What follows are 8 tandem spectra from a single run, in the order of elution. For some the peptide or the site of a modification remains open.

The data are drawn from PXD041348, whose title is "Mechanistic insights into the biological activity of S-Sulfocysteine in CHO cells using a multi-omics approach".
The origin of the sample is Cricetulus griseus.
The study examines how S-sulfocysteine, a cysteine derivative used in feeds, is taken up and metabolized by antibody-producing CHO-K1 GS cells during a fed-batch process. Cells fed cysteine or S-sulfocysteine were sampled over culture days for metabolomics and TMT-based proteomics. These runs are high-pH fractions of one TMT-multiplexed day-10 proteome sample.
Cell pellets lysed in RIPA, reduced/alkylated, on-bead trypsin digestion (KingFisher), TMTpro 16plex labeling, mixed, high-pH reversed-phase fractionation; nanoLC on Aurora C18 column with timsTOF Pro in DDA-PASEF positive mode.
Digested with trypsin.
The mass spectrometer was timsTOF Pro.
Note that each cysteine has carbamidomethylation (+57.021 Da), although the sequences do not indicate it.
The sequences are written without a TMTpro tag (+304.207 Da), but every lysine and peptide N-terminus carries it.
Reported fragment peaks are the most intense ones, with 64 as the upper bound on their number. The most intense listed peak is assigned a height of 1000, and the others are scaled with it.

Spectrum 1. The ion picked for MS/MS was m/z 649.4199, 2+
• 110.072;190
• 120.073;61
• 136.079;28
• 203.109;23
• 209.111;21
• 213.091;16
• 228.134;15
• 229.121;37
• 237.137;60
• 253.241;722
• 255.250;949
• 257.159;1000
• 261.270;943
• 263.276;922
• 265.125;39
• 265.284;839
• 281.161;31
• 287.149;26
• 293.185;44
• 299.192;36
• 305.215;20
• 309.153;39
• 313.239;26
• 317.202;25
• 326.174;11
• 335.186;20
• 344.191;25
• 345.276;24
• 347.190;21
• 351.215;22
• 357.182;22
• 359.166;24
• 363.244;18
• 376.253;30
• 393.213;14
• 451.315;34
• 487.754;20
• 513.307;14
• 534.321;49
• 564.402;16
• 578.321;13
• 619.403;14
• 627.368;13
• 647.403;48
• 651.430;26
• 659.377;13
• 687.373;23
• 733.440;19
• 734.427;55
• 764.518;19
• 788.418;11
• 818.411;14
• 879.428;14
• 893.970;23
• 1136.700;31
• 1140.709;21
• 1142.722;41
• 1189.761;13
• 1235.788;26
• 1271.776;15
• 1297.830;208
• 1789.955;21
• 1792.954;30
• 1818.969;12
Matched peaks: 451.315 = y1; 564.402 = y2; 651.430 = y3; 764.518 = y4; 376.253 = b1; 534.321 = b3; 647.403 = b4; 734.427 = b5; 1297.830 = precursor; 305.215 = cleaved tag
Leading candidate: ASAISIK
How sure: 0.90
Mods: only the fixed ones | Intensity explained: 7% | Backbone bonds with an ion: 5 of 6 | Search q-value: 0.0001 | Neutral mass: 1296.825 Da

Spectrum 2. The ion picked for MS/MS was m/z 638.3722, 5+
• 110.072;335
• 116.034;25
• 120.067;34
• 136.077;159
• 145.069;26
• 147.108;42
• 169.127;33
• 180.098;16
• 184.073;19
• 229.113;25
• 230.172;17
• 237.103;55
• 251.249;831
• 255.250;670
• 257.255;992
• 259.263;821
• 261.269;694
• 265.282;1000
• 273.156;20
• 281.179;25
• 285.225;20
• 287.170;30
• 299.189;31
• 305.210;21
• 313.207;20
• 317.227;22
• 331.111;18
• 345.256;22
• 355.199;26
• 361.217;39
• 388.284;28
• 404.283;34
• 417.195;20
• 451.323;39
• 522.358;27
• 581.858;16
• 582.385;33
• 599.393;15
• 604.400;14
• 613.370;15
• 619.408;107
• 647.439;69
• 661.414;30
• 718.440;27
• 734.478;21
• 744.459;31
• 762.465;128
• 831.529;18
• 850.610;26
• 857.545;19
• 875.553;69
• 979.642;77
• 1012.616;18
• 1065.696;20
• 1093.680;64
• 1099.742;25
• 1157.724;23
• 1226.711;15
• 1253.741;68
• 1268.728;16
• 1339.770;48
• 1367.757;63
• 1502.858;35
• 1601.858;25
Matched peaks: 451.323 = y1; 522.358 = y2; 619.408 = y3; 744.459 = y8++; 850.610 = b2; 979.642 = b3; 1093.680 = b4; 1253.741 = b5; 1367.757 = b6; 1601.858 = b8; 1065.696 = a4; 1339.770 = a6; 110.072 = immonium H; 136.077 = immonium Y
Leading candidate: KLENCNYAVELGKHPAK
How sure: 0.90
Mods: only the fixed ones | Intensity explained: 15% | Backbone bonds with an ion: 10 of 16 | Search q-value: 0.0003 | Neutral mass: 3186.825 Da
Likely also present: VLSGTIHAGQPVK/3 at m/z 639.06, with 604.400 = b3; 647.439 = y3; 762.465 = b5; 875.553 = b6; 1012.616 = b7; 1268.728 = b10

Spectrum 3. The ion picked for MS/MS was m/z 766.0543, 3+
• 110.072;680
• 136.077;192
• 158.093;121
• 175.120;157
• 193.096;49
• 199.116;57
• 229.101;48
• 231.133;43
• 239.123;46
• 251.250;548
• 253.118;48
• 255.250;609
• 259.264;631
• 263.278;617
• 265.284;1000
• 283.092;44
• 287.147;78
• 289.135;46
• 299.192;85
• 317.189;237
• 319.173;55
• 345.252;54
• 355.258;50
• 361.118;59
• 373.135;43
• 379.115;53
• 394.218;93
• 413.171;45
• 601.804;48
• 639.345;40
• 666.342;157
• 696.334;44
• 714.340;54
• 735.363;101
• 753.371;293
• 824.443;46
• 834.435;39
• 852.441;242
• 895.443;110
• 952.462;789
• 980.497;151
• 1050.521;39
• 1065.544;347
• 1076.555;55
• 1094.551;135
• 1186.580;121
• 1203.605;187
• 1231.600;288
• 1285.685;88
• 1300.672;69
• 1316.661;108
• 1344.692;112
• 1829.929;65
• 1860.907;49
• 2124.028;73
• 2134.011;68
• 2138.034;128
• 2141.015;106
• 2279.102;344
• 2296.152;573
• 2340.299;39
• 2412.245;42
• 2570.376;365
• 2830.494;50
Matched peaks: 175.120 = y1; 895.443 = y7; 952.462 = y8; 1065.544 = y9; 601.804 = y10++; 1316.661 = y11; 1860.907 = y16; 666.342 = b3; 753.371 = b4; 852.441 = b5; 980.497 = b6; 1094.551 = b7; 1231.600 = b8; 1344.692 = b9; 158.093 = y1-NH3; 714.340 = y12-NH3++; 735.363 = b4-H2O; 834.435 = b5-H2O; 1076.555 = b7-H2O; 824.443 = a5; 1203.605 = a8; 2296.152 = precursor; 110.072 = immonium H; 136.077 = immonium Y
Leading candidate: MTESVQNHIGSLNWGYR
How sure: 0.99
Mods: only the fixed ones | Intensity explained: 44% | Backbone bonds with an ion: 10 of 16 | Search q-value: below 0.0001 | Neutral mass: 2295.141 Da

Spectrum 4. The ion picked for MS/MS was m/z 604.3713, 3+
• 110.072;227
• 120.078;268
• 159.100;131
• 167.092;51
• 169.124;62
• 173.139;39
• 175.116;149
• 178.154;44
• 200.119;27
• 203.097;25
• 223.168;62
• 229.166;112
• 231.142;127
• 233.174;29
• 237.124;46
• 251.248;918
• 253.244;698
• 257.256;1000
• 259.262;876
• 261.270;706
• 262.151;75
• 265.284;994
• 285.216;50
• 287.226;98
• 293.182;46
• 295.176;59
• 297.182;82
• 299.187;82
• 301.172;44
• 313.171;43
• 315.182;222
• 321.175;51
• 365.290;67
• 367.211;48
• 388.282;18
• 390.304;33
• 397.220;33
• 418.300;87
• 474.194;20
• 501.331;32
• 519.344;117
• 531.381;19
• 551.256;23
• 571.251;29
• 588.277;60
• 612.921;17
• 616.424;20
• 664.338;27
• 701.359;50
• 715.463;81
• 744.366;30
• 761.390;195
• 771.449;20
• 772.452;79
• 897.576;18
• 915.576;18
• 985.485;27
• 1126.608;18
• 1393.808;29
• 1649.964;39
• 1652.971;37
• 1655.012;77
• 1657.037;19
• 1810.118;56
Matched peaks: 175.116 = y1; 262.151 = y2; 588.277 = y5; 701.359 = y6; 1393.808 = y9; 418.300 = b1; 531.381 = b2; 474.194 = y4-NH3; 571.251 = y5-NH3; 390.304 = a1; 120.078 = immonium F
Leading candidate: IIFKLPNDSR
How sure: 0.90
Mods: only the fixed ones | Intensity explained: 9% | Backbone bonds with an ion: 6 of 9 | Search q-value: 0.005 | Neutral mass: 1810.092 Da

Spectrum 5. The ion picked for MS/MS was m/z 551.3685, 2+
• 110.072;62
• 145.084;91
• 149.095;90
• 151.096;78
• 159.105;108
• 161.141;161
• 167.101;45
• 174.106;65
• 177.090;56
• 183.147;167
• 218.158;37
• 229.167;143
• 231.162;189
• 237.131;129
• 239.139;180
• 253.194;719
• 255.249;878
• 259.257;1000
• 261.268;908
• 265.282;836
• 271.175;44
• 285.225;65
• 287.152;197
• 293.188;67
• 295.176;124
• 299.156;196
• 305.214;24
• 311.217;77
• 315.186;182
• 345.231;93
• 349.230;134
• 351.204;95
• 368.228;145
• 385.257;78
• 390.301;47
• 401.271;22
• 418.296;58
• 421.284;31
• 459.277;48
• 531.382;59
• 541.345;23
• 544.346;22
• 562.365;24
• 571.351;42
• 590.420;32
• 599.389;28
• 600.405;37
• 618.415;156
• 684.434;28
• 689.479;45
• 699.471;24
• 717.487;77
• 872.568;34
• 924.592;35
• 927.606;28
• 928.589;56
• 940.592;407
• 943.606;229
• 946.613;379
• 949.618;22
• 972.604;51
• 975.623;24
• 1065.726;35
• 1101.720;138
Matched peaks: 385.257 = y3; 571.351 = y5; 684.434 = y6; 418.296 = b1; 531.382 = b2; 618.415 = b3; 717.487 = b4; 927.606 = b6; 271.175 = y2-NH3; 368.228 = y3-NH3; 600.405 = b3-H2O; 699.471 = b4-H2O; 390.301 = a1; 590.420 = a3; 305.214 = cleaved tag
Leading candidate: LLSVPLR
How sure: 0.90
Mods: only the fixed ones | Intensity explained: 9% | Backbone bonds with an ion: 5 of 6 | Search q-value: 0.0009 | Neutral mass: 1100.722 Da

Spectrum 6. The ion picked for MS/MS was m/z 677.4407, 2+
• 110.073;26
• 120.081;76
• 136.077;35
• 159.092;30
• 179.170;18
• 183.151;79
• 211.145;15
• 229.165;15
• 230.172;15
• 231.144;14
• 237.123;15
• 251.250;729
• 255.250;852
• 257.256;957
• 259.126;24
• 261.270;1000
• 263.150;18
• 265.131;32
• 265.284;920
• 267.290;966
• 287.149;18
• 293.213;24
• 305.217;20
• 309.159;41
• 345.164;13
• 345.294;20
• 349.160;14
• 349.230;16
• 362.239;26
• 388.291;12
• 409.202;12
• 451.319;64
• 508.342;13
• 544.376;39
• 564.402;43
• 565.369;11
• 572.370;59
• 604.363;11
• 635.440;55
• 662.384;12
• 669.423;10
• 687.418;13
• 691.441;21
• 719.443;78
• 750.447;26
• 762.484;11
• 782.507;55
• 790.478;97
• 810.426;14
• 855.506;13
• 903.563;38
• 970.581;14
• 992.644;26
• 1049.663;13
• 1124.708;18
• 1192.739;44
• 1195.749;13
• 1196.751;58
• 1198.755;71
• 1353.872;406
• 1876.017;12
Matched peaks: 451.319 = y1; 564.402 = y2; 635.440 = y3; 782.507 = y4; 992.644 = y6; 362.239 = b1; 572.370 = b3; 719.443 = b4; 790.478 = b5; 903.563 = b6; 544.376 = a3; 691.441 = a4; 762.484 = a5; 1353.872 = precursor; 120.081 = immonium F
Leading candidate: GPIFALK
How sure: 0.65
Not ruled out: GPLFAIK (confidence 0.25)
I/L variants: identical fragment masses.
Neutral mass: 1352.867 Da

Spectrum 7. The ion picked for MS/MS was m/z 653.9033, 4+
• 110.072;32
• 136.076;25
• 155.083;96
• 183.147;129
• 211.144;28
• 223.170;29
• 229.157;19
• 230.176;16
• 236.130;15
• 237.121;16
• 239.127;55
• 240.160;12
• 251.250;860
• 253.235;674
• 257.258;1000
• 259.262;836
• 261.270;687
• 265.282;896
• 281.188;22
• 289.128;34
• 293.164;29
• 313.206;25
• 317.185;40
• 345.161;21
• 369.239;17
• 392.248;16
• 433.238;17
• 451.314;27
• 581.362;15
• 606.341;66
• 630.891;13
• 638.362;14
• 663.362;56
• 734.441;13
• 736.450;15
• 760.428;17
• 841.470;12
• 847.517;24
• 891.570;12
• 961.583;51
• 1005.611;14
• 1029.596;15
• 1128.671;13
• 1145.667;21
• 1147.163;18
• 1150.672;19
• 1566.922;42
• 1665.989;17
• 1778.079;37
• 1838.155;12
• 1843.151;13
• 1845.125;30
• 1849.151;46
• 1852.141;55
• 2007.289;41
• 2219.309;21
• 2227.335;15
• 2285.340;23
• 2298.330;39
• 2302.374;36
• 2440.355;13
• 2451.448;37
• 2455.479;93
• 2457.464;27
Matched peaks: 451.314 = y1; 581.362 = y4++; 630.891 = y5++; 2007.289 = y12; 392.248 = b1; 606.341 = b3; 663.362 = b4; 760.428 = b5; 1029.596 = b7; 1566.922 = b12; 136.076 = immonium Y
Leading candidate: SVDGPIRLPIVDKYK
How sure: 0.90
Mods: only the fixed ones | Intensity explained: 5% | Backbone bonds with an ion: 9 of 14 | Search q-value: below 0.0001 | Neutral mass: 2611.584 Da

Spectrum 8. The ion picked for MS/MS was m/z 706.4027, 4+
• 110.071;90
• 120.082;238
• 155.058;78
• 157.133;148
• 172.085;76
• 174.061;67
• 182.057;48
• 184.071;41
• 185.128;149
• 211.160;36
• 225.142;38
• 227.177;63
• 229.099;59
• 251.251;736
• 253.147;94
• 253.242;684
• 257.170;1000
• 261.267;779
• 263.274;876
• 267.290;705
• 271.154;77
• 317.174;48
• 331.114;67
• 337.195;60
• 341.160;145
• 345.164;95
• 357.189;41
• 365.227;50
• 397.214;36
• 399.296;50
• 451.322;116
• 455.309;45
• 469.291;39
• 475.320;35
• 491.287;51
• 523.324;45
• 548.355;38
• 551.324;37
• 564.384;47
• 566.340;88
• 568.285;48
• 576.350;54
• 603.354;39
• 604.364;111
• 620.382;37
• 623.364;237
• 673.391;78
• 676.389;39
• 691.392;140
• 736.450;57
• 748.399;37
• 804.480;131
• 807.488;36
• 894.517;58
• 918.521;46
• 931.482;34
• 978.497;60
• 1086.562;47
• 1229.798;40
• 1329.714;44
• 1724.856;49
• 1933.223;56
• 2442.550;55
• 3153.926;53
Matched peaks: 451.322 = y1; 566.340 = y2; 623.364 = y3; 736.450 = y4; 807.488 = y5; 894.517 = y6; 491.287 = b2; 604.364 = b3; 691.392 = b4; 804.480 = b5; 918.521 = b6; 673.391 = b4-H2O
Leading candidate: EGISINCGLLALGNVISALGDK
How sure: 0.90
Mods: only the fixed ones | Intensity explained: 13% | Backbone bonds with an ion: 11 of 21 | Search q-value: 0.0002 | Neutral mass: 2821.582 Da